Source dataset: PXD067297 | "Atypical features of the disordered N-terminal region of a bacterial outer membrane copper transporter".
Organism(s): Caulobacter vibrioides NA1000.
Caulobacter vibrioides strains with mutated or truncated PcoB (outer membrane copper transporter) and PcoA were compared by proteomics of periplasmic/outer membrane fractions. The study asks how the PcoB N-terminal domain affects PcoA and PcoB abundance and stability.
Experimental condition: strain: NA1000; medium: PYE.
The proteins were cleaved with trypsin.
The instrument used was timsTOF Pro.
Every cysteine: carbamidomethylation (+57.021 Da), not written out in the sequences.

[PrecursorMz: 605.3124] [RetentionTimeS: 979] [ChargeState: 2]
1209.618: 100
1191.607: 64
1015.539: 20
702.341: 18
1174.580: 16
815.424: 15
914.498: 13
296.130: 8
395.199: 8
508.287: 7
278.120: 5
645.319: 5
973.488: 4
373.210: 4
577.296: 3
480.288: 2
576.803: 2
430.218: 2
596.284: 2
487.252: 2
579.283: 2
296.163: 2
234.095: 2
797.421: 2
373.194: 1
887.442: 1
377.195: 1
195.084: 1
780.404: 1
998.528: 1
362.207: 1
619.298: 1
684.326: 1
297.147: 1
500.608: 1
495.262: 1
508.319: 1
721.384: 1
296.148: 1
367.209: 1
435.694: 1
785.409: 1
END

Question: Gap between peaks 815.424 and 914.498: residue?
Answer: Delta = 99.074; match: valine (V) (residue mass 99.068).

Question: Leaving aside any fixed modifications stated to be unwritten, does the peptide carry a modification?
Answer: No reportable modification.

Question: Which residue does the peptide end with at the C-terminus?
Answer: Lysine, K.

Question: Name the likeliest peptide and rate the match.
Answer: GHTVIGSAGGPEK
ID confidence: 0.99

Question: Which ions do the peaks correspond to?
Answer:
373.21  y3
487.25  y5
645.32  y7
702.34  y8
815.42  y9
914.50  y10
1015.54  y11
576.80  y12^2+
195.08  b2
296.13  b3
395.20  b4
508.29  b5
780.40  b9
684.33  y8-H2O
797.42  y9-H2O
998.53  y11-NH3
278.12  b3-H2O
377.20  b4-H2O
367.21  a4
1209.62  p